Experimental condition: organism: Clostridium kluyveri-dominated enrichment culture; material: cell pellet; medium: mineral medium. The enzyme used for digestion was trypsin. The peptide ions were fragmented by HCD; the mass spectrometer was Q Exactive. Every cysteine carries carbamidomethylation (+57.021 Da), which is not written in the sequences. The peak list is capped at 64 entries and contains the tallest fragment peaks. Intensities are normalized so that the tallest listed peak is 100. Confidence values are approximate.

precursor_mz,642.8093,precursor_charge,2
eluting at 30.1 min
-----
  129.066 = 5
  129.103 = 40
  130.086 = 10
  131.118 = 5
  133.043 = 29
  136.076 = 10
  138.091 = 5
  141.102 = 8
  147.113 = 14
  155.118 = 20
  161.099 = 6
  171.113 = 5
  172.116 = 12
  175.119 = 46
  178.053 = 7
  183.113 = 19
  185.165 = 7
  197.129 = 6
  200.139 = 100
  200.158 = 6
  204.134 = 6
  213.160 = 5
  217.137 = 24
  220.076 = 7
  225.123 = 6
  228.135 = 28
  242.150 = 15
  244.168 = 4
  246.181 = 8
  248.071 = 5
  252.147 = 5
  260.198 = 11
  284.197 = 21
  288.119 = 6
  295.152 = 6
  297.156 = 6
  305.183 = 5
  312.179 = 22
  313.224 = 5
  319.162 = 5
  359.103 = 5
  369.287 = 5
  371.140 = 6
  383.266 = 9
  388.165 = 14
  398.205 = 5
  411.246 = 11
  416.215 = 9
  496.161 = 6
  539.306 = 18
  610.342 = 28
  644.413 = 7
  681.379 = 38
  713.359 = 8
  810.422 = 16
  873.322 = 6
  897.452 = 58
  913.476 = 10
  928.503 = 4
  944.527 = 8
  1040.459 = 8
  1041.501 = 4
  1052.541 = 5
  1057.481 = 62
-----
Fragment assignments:
  133.043 immonium C(cam)
  175.119 y1
  200.139 a2
  220.076 int(CS-CO)
  228.135 b2
  248.071 int(CS)
  288.119 int(SEA)
  295.152 y2-NH3
  312.179 y2
  371.140 b3-NH3
  388.165 b3
  411.246 y3
  539.306 y4
  610.342 y5
  681.379 y6
  810.422 y7
  897.452 y8
  1040.459 y9-NH3
  1057.481 y9
Match: NLCSEAAQVHR
Certainty: 99%
Other possibilities: -
PTMs: only the fixed ones | Calculated monoisotopic mass: 1283.6041 Da | Mass error: -0.0 ppm | Matched intensity: 56% | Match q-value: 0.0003 | Residues the ladder does not order: N1-L2